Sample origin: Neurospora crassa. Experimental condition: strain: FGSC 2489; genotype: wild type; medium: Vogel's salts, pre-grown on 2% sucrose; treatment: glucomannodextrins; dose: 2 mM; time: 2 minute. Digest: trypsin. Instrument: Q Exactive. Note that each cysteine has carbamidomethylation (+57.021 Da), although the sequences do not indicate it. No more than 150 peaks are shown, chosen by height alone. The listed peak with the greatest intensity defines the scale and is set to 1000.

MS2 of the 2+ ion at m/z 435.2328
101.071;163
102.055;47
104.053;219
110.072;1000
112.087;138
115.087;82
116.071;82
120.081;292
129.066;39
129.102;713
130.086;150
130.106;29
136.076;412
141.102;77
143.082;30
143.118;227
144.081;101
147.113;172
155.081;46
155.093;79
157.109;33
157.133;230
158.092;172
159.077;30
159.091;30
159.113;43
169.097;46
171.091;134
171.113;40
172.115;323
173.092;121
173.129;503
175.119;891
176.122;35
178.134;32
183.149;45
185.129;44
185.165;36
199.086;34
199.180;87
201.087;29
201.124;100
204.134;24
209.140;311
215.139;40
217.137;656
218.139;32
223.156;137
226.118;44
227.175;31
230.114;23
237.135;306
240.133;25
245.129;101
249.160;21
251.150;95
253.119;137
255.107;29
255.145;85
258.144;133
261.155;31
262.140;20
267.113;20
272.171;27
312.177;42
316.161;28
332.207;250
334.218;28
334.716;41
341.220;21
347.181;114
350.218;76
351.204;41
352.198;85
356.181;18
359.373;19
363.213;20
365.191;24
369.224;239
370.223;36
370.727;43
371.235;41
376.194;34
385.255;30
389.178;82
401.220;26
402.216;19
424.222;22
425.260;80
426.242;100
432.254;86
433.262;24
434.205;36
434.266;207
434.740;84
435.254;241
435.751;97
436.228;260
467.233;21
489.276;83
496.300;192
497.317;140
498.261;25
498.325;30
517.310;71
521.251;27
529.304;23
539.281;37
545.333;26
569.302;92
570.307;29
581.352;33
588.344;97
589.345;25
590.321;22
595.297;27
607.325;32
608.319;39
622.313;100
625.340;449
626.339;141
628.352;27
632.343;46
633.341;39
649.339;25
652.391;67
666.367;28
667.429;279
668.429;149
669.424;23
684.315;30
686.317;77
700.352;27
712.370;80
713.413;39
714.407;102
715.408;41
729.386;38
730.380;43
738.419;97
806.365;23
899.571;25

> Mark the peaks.
m/z 175.119: y1
m/z 312.177: y2
m/z 425.260: y3
m/z 496.300: y4
m/z 625.340: y5
m/z 738.419: y6
m/z 245.129: b2
m/z 157.109: y1-H2O
m/z 158.092: y1-NH3
m/z 607.325: y5-H2O
m/z 608.319: y5-NH3
m/z 217.137: a2
m/z 102.055: imm(E)
m/z 104.053: imm(M)
m/z 110.072: imm(H)
m/z 112.087: imm(R-NH3)
m/z 176.122: y1 13C
m/z 218.139: a2 13C
m/z 626.339: y5 13C

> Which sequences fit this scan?
MIEALHR
Probability: 90%

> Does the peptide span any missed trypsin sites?
There are none.

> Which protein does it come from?
P-type Na(+) transporter (ena-1, Q1K506), residues 737 to 743.